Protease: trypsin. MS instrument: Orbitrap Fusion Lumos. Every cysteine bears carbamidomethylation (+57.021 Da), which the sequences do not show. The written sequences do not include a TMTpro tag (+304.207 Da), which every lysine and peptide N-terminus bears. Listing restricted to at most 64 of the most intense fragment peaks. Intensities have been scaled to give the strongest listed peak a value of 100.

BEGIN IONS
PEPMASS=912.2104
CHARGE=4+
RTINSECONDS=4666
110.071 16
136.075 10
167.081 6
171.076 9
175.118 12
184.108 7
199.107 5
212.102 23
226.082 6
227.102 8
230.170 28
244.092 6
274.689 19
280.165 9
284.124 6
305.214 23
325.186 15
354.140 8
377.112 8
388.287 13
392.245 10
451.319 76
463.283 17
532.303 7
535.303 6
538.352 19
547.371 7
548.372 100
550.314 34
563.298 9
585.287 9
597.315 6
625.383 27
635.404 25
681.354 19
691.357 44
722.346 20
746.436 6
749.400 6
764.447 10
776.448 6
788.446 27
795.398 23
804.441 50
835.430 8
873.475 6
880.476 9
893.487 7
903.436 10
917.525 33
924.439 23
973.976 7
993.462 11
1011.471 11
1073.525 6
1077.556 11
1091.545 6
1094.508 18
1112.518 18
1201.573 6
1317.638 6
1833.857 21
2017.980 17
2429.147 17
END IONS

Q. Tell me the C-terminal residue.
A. K, lysine.

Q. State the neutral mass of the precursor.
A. In daltons, 3644.812, from (m/z − 1.00728) × 4.

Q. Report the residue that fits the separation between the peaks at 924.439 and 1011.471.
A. The spacing comes out at 87.032. That corresponds to serine (S), residue mass 87.032.

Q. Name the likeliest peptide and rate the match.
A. {"SASMNESTPTGITDHIAQGPEPNLEESPK": "99%"}

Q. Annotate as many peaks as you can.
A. 548.372 is y2, 451.319 is y1, 550.314 is b3, 635.404 is y3, 212.102 is internal PN, 795.398 is b5, 924.439 is b6, 305.214 is whole tag, 1833.857 is b15, 274.689 is y2(2+), 681.354 is b4, 1094.508 is b8-H2O, 1112.518 is b8, 463.283 is b2, 2429.147 is b21, 2017.980 is b17, 110.071 is H immonium, 325.186 is internal PNL, 993.462 is b7-H2O, 1011.471 is b7, 392.245 is b1, 764.447 is y4, 585.287 is internal PTGITD, 227.102 is internal PE, 354.140 is internal TDH, 184.108 is internal PN-CO, 893.487 is y5, 973.976 is b16(2+), 532.303 is b3-H2O, 226.082 is internal NE-H2O, 284.124 is internal GPE, 244.092 is internal NE, 746.436 is y4-H2O, 1073.525 is b18(2+), 199.107 is internal TP

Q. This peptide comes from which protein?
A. OCIA domain-containing protein 1 (Ociad1, Q9CRD0), residues 167 to 195.

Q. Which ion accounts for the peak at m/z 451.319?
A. At m/z 451.319: y1, corresponding to the last residue (K), charge 1+.

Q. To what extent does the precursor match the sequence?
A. The computed m/z is 912.2104; the error is therefore 0.0 ppm.